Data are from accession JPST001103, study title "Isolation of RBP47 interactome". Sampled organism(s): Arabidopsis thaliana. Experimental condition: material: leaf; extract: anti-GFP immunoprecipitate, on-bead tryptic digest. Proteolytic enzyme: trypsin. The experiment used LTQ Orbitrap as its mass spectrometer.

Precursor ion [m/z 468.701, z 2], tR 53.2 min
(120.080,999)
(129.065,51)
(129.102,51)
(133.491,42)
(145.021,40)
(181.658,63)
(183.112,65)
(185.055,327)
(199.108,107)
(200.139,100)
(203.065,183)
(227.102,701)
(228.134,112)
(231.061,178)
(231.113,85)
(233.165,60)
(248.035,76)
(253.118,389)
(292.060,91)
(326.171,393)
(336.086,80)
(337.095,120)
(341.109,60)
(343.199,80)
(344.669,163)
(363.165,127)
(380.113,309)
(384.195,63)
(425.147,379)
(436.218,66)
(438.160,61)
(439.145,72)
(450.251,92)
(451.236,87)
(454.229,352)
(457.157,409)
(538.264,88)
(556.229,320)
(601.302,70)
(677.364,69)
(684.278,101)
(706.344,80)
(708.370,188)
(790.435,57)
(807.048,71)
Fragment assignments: y2 at 253.118; y6 at 706.344; b2 at 231.061; b4 at 457.157; b5 at 556.229; b6 at 684.278; y3-H2O at 363.165; b4-H2O at 439.145; a2 at 203.065; int PEV at 326.171; int PEVQ at 454.229; int PEVQF at 601.302; imm. F at 120.080
Sequence: DDPEVQFS (90%)
Mods: none
Matched intensity: 48%
Observed mass: 935.387 Da
Termini: one end was not made by the enzyme